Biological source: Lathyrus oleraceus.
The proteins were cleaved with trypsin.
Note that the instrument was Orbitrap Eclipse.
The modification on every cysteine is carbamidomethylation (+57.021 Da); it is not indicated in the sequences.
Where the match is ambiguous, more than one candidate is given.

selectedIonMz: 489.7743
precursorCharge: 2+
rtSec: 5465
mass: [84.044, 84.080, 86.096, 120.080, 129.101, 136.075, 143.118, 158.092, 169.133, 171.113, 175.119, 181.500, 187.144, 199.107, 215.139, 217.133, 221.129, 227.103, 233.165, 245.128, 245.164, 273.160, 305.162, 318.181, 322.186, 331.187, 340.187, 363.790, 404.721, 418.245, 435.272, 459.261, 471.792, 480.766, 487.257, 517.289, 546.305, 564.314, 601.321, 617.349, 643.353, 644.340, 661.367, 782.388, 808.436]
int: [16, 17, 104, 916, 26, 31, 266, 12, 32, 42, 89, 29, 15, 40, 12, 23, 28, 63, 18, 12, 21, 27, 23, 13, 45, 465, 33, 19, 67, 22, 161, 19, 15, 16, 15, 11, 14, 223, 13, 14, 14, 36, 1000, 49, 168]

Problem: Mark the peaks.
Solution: 84.04 -> immonium E-H2O, 86.10 -> immonium L/I, 120.08 -> immonium F, 143.12 -> a(2), 158.09 -> y(1)-NH3, 171.11 -> b(2), 175.12 -> y(1), 199.11 -> int(PE-CO), 217.13 -> int(FP-CO), 227.10 -> int(PE), 245.13 -> int(FP), 305.16 -> y(2)-NH3, 318.18 -> b(3), 322.19 -> y(2), 331.19 -> y(5) 2+, 340.19 -> int(PEL), 404.72 -> y(6) 2+, 418.25 -> y(3)-NH3, 435.27 -> y(3), 480.77 -> prec-H2O 2+, 487.26 -> int(LFPE), 546.31 -> y(4)-H2O, 564.31 -> y(4), 643.35 -> y(5)-H2O, 644.34 -> y(5)-NH3, 661.37 -> y(5), 808.44 -> y(6)

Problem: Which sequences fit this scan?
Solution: GLFPELFR
Confidence: 0.99
Runners-up: none found

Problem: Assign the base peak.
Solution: The ion y(5) accounts for m/z 661.367: the last 5 residues (PELFR), charge 1+.

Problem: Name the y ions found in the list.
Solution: y1, y2, y3, y4, y5 and y6.

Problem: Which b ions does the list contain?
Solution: b2 and b3.

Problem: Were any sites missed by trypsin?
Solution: The peptide contains none.